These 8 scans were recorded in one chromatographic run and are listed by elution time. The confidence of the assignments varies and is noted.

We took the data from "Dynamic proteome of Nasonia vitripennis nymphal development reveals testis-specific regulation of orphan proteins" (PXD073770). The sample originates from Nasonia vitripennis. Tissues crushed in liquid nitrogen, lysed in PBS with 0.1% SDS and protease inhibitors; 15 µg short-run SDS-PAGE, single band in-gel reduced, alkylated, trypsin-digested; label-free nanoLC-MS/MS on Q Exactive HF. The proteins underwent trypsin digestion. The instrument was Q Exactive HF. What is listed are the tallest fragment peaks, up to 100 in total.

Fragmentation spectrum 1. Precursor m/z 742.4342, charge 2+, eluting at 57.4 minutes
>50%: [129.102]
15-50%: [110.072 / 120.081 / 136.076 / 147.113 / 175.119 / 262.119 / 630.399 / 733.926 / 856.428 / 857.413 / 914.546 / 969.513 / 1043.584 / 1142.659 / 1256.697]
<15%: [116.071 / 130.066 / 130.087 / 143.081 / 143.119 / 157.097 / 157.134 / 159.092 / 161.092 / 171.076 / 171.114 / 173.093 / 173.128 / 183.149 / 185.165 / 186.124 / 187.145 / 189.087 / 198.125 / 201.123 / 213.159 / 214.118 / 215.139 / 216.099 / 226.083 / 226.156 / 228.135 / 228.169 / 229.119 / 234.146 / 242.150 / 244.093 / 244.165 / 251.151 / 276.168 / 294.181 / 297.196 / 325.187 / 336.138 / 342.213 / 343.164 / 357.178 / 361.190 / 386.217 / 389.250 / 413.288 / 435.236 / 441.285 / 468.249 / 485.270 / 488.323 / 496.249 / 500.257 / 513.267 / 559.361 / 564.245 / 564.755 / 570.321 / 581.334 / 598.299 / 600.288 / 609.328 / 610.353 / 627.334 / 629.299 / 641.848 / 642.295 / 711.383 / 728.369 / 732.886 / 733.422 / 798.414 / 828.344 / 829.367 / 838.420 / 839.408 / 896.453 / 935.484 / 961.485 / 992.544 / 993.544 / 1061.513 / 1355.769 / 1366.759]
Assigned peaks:
  175.119 y1
  276.168 y2
  389.250 y3
  488.323 y4
  559.361 y5
  630.399 y6
  914.546 y9
  1043.584 y10
  1142.659 y11
  1256.697 y12
  1355.769 y13
  228.169 b2
  342.213 b3
  441.285 b4
  570.321 b5
  627.334 b6
  325.187 b3-NH3
  609.328 b6-H2O
  413.288 a4
  733.422 parent-H2O++
  733.926 parent-NH3++
  242.150 AAV internal
  343.164 NVE internal
Best match: KVNVEGNIAAVLTR - 0.99
Formula: C64H114N20O20 | Backbone bonds with an ion: 12 of 13

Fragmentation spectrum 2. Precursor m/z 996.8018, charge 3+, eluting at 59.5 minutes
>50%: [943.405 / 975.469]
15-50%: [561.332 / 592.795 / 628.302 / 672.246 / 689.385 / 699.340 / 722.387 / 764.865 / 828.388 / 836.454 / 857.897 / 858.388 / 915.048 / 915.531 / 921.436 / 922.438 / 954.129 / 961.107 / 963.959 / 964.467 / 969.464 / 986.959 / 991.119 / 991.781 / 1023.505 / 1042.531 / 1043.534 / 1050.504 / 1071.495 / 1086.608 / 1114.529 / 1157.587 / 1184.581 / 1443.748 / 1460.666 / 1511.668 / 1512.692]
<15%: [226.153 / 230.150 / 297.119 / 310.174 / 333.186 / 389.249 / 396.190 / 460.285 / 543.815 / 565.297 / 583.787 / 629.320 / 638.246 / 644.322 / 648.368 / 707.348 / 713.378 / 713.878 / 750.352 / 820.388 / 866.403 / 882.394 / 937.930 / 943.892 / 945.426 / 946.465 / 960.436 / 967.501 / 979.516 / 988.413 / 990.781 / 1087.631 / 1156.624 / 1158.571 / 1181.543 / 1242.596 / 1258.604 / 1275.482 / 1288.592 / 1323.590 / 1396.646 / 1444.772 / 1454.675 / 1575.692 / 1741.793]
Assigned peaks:
  389.249 y3
  460.285 y4
  561.332 y5
  689.385 y6
  836.454 y7
  967.501 y8
  1114.529 y9
  1242.596 y10
  1460.666 y12
  1575.692 y13
  1023.505 y17++
  628.302 b5
  699.340 b6
  828.388 b7
  943.405 b8
  1071.495 b9
  1184.581 b10
  592.795 b10++
  707.348 b12++
  764.865 b13++
  937.930 b16++
  583.787 b10-H2O++
  1396.646 b12-NH3
  1511.668 b13-NH3
  975.469 parent-CH4SO+++
  990.781 parent-H2O+++
  991.119 parent-NH3+++
Best match: RVEQDAEDKITQDM[+15.9949]AQM[+15.9949]MFQTATLR - 0.90 or RVEQDAEDKITQDM[+15.9949]AQMM[+15.9949]FQTATLR - 0.10
Same sequence; the site is what is uncertain.
Formula: C122H202N36O45S3 | Backbone bonds with an ion: 16 of 24

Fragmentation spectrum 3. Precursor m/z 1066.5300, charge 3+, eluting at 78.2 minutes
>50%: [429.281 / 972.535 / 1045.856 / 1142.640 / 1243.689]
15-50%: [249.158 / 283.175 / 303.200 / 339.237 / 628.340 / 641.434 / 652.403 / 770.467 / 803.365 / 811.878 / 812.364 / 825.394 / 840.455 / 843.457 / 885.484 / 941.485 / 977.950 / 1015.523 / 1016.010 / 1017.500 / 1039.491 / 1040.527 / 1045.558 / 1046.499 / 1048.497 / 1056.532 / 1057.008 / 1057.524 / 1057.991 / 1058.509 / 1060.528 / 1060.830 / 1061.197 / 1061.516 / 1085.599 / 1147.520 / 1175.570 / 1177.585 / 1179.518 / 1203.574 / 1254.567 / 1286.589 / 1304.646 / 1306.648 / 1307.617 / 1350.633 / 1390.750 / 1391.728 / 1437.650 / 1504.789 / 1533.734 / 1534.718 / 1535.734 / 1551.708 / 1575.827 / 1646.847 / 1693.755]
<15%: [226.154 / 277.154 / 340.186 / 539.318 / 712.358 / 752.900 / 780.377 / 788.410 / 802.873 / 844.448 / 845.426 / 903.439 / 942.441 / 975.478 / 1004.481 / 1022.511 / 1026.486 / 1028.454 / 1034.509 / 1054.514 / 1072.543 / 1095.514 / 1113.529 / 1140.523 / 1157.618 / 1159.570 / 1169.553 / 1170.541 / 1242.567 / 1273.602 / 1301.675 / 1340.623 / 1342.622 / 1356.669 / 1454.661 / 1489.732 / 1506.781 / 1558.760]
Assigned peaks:
  303.200 y3
  641.434 y6
  770.467 y7
  885.484 y8
  972.535 y9
  1085.599 y10
  1142.640 y11
  1243.689 y12
  1390.750 y13
  1504.789 y14
  752.900 y14++
  1575.827 y15
  788.410 y15++
  1646.847 y16
  1273.602 y24++
  226.154 b2
  339.237 b3
  539.318 b5
  652.403 b6
  840.455 b8
  1056.532 b10
  1203.574 b11
  1350.633 b12
  1437.650 b13
  1551.708 b14
  811.878 b15++
  1693.755 b16
  977.950 b18++
  1028.454 b19++
  1057.008 b20++
  1113.529 b21++
  1170.541 y22-H2O++
  1356.669 y26-H2O++
  1039.491 b10-NH3
  1533.734 b14-H2O
  1534.718 b14-NH3
  802.873 b15-H2O++
  803.365 b15-NH3++
  1048.497 b20-NH3++
  1175.570 a11
  1060.528 parent-H2O+++
  340.186 PLE internal
  1535.734 b14-NH3 isotope
Best match: KPLEALGMTDM[+15.9949]FSNAANFTGISDEPLKVGK - 0.75 or KPLEALGM[+15.9949]TDMFSNAANFTGISDEPLKVGK - 0.20
Same sequence; the site is what is uncertain.

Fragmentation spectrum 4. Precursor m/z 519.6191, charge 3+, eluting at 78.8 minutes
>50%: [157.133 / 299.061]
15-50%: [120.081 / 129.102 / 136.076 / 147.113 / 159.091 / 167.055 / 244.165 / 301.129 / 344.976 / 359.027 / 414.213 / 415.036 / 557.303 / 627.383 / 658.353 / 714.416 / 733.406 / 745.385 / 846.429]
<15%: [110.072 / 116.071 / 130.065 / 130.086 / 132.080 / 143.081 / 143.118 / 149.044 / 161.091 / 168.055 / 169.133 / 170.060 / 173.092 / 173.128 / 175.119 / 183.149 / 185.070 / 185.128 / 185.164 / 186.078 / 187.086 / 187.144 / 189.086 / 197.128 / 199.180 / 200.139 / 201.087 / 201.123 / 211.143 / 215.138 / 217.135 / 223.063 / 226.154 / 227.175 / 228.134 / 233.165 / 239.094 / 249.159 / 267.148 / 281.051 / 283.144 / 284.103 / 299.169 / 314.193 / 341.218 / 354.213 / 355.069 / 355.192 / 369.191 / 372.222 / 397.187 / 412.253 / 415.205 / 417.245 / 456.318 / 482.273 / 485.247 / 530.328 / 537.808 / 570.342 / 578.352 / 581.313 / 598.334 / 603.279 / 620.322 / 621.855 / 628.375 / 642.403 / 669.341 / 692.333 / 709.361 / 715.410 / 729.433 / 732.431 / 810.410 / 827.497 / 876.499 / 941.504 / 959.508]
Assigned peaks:
  147.113 y1
  244.165 y2
  372.222 y3
  557.303 y5
  658.353 y6
  745.385 y7
  846.429 y8
  959.508 y9
  185.128 b2
  485.247 b4
  598.334 b5
  129.102 y1-H2O
  130.086 y1-NH3
  226.154 y2-H2O
  354.213 y3-H2O
  355.192 y3-NH3
  482.273 y4-H2O
  415.205 y8-NH3++
  941.504 y9-H2O
  581.313 b5-NH3
  157.133 a2
  570.342 a5
  341.218 NLL internal
  414.213 IWN internal
  159.091 immonium W
Best match: AIWNLLTSTGQQPK - 0.99
Formula: C70H113N19O21 | Backbone bonds with an ion: 10 of 13

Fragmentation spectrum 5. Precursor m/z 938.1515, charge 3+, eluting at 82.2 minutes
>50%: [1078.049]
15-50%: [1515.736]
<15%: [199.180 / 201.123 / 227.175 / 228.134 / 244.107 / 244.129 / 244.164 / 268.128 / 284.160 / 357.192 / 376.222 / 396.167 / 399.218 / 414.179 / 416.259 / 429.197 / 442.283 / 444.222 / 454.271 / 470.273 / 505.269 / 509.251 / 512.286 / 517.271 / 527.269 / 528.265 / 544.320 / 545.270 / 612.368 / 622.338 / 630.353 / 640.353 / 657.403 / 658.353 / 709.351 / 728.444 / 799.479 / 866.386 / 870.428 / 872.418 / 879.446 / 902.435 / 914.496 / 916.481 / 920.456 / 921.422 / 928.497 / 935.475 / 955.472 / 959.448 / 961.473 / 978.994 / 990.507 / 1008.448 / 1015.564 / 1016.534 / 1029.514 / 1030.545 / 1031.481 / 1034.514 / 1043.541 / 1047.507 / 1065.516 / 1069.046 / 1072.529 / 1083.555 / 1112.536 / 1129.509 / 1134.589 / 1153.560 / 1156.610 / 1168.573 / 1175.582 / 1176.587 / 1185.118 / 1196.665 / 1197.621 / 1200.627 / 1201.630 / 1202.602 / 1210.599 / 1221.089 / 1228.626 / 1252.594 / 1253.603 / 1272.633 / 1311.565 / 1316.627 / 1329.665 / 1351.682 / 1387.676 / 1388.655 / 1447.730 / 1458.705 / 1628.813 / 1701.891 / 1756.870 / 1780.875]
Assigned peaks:
  376.222 y4
  709.351 y7
  872.418 y8
  959.448 y9
  1072.529 y10
  1200.627 y11
  1329.665 y12
  1458.705 y13
  1515.736 y14
  1628.813 y15
  1756.870 y16
  935.475 y17++
  978.994 y18++
  1029.514 y19++
  1078.049 y20++
  1134.589 y21++
  1185.118 y22++
  1228.626 y23++
  357.192 b3
  444.222 b4
  545.270 b5
  658.353 b6
  201.123 y2-NH3
  244.129 y5-H2O++
  870.428 y16-NH3++
  1069.046 y20-H2O++
  1176.587 y22-NH3++
  640.353 b6-H2O
  1043.541 b19-H2O++
  1210.599 b22-NH3++
  244.107 GW internal
  429.197 LGEE internal
  1201.630 y11 isotope
Best match: LGWSTIPTSLQLGEEKLSYGFEGTAK - 0.99
Formula: C128H198N30O41 | Backbone bonds with an ion: 18 of 25

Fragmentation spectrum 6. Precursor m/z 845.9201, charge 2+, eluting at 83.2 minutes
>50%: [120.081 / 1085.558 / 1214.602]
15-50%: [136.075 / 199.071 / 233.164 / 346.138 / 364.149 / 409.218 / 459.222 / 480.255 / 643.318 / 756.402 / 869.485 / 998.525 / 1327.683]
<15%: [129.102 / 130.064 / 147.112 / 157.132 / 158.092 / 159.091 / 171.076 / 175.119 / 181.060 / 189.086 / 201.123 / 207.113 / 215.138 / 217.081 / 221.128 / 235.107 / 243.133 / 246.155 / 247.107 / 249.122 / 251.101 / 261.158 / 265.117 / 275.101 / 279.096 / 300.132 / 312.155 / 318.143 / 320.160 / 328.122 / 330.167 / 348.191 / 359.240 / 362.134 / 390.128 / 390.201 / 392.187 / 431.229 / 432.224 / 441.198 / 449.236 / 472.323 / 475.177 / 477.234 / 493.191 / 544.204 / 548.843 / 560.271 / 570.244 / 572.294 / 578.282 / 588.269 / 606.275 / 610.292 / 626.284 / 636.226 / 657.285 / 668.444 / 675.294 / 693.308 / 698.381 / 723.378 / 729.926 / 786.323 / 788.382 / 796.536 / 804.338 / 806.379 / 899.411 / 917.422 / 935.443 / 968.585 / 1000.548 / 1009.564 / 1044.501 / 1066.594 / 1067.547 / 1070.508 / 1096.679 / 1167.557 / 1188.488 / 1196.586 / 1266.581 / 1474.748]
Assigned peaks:
  175.119 y1
  246.155 y2
  409.218 y3
  480.255 y4
  643.318 y5
  756.402 y6
  869.485 y7
  998.525 y8
  1085.558 y9
  1214.602 y10
  1327.683 y11
  1474.748 y12
  217.081 b2
  364.149 b3
  477.234 b4
  606.275 b5
  693.308 b6
  158.092 y1-NH3
  392.187 y3-NH3
  1067.547 y9-H2O
  1196.586 y10-H2O
  199.071 b2-H2O
  346.138 b3-H2O
  459.222 b4-H2O
  588.269 b5-H2O
  675.294 b6-H2O
  804.338 b7-H2O
  917.422 b8-H2O
  189.086 a2
  449.236 a4
  578.282 a5
  207.113 SF-CO internal
  215.138 IE-CO internal
  233.164 FI-CO internal
  235.107 SF internal
  243.133 IE internal
  261.158 FI internal
  312.155 IES-H2O internal
  330.167 IES internal
  348.191 SFI internal
  390.201 FIE internal
  120.081 immonium F
  136.075 immonium Y
Best match: ESFIESELIYAYAR - 0.99
Formula: C78H115N17O25 | Backbone bonds with an ion: 12 of 13

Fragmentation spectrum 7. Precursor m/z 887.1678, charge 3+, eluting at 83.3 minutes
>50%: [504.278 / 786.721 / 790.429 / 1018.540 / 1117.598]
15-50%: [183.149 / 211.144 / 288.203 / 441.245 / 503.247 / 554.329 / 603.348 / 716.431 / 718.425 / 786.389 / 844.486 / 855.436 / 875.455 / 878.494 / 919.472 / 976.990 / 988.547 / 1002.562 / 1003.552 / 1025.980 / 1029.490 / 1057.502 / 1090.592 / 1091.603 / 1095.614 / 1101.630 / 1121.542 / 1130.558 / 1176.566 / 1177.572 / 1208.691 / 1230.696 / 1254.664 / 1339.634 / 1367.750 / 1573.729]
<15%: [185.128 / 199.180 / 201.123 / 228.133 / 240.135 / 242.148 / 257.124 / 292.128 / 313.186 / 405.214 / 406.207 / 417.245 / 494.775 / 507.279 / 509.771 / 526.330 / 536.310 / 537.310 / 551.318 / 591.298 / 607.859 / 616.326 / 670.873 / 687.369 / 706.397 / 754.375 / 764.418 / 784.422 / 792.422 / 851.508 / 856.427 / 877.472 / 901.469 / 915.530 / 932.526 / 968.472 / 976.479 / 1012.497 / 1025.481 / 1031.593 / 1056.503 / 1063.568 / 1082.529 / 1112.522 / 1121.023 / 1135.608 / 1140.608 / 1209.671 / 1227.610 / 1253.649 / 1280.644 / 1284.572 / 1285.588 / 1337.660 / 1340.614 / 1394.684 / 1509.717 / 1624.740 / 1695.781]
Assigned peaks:
  507.279 y5
  790.429 y8
  919.472 y9
  1018.540 y10
  509.771 y10++
  1117.598 y11
  1230.696 y12
  185.128 b2
  875.455 b8
  988.547 b9
  494.775 b9++
  1101.630 b10
  551.318 b10++
  607.859 b11++
  901.469 y9-H2O
  670.873 b13-H2O++
  706.397 b14-H2O++
Best match: AIDKLNGYLLLGSALVVEPSVASTTK - 0.90
Formula: C120H203N29O38 | Backbone bonds with an ion: 11 of 25
Probable second peptide in the scan: ALQQLPTVIADNGGYDSAQLVSELR (3+, m/z 886.80): y2 288.203, b3 313.186, y3 417.245, b4 441.245, y4 504.278, b5 554.329, y5 603.348, y6 716.431, y7 844.486, y8 915.530, y9 1002.562, y11 1280.644, y12 1337.660, y13 1394.684

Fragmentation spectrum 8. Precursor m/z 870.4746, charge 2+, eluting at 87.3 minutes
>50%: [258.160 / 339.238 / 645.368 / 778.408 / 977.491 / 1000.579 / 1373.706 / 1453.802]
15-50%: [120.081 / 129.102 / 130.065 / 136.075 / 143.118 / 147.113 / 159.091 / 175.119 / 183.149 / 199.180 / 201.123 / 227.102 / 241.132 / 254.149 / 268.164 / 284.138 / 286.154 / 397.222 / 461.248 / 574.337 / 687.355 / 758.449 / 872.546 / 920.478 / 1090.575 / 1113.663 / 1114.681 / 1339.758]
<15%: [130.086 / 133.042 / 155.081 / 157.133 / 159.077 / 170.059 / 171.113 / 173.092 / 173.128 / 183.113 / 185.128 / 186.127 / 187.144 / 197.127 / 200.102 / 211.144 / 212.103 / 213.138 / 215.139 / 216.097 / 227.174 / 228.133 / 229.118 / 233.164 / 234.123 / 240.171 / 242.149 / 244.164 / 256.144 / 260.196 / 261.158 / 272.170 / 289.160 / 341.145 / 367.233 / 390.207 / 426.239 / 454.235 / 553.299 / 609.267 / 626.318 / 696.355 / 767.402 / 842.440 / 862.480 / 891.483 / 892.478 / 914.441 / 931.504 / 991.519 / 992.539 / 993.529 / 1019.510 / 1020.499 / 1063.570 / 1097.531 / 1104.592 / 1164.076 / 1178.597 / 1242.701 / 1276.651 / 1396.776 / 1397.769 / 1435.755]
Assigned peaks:
  147.113 y1
  260.196 y2
  920.478 y8
  977.491 y9
  1090.575 y10
  1276.651 y11
  1373.706 y12
  687.355 y12++
  254.149 b3
  367.233 b4
  130.086 y1-NH3
  129.102 a2
  339.238 a4
  268.164 GPL internal
  397.222 LPW internal
  120.081 immonium F
  159.091 immonium W
Best match: VGPLPWLGPFTDEALK - 0.98
Formula: C84H126N18O22 | Backbone bonds with an ion: 8 of 15
Probable second peptide in the scan: WVGGPEIELIAIATGGR (2+, m/z 869.98): y1 175.119, b2 286.154, y3 289.160, y4 390.207, y5 461.248, y7 645.368, y8 758.449, y10 1000.579, y11 1113.663, y12 1242.701, y13 1339.758, y14 1396.776, y15 1453.802